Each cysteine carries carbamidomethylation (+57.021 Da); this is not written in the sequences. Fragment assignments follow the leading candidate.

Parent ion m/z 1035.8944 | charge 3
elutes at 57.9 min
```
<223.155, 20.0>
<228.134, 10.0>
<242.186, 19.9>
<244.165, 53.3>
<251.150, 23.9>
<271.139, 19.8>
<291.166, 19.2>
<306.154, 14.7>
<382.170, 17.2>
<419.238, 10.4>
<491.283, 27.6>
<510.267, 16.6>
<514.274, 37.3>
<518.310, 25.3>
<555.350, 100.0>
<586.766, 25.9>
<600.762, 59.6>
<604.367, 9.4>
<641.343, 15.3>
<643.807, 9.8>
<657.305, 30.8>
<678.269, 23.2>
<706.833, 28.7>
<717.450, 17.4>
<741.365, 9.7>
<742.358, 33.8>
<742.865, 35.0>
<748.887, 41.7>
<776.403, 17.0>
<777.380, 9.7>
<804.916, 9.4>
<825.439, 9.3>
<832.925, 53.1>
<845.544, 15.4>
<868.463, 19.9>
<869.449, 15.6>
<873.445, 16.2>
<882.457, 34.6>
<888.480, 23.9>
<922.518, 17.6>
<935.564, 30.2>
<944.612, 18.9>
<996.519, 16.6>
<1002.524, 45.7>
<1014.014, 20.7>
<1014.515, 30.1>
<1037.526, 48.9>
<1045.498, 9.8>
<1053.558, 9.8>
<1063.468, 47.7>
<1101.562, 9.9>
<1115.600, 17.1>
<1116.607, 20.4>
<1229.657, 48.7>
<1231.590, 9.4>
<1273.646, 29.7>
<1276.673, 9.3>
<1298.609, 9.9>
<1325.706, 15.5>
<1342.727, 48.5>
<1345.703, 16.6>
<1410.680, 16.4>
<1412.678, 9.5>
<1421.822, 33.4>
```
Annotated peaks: 244.165 = y2 | 271.139 = int GGGV | 306.154 = b3 | 419.238 = b4 | 518.310 = b5 | 555.350 = y5 | 832.925 = b18++ | 873.445 = b19-H2O++ | 882.457 = b19++ | 888.480 = y8 | 922.518 = b9 | 1002.524 = y9 | 1115.600 = y10 | 1116.607 = y10 isotope | 1229.657 = y11 | 1325.706 = y12-NH3 | 1342.727 = y12
Best match: APHLVGPHLGLETGNGGGVINLNAFDPTLPK, probability 90%
Chemical formula: C140H221N39O41 | Calculated monoisotopic mass: 3104.6407 Da | Mass error: +6.6 ppm | Matched intensity: 36%

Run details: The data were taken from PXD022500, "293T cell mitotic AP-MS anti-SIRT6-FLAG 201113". This sample is of Homo sapiens origin. The protein sample was treated with trypsin for digestion. Recorded with HCD fragmentation (instrument: Q Exactive HF).